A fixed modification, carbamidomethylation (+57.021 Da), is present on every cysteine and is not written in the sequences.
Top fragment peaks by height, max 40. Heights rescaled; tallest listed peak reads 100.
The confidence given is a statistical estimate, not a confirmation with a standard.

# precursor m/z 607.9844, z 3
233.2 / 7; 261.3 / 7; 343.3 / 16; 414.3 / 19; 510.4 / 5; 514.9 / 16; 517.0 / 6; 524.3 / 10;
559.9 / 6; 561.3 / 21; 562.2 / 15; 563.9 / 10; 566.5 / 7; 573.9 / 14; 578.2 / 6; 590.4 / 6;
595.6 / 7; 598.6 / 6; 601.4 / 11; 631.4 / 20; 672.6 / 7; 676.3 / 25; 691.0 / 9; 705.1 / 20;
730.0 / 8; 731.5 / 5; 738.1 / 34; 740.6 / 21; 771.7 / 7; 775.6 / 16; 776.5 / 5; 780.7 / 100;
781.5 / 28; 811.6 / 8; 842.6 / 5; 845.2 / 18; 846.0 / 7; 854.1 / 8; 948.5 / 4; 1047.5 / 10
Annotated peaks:
y3 +APR: 343.3
y4 +A: 414.3
y5 +F: 561.3
y6 +D: 676.3
y7 +V: 775.6
y14^2+: 811.6
b5: 578.2
b8 +KEI: 948.5
b9 +V: 1047.5
b9^2+: 524.3
b10^2+ +V: 573.9
b11^2+ +D: 631.4
b12^2+ +F: 705.1
b13^2+ +A: 740.6
b13-H2O^2+: 731.5
y7 M+1: 776.5
Match: LSDDFKEIVVDFAAPR (confidence 99%)
Formula: C83H128N20O26 | Share of listed intensity explained: 39% | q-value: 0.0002 | Neutral mass: 1820.931 Da | Stretches of unproven order: L1-S2, D3-F5, K6-I8, A14-R16

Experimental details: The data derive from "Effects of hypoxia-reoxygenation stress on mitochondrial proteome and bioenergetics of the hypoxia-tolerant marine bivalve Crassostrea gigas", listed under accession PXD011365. The sample analysed here came from Magallana gigas. Sample details: material: gill mitochondria; extract: phosphoprotein-enriched mitochondrial proteins. The proteins underwent trypsin digestion. Expect fragment mass errors of up to 0.5 m/z.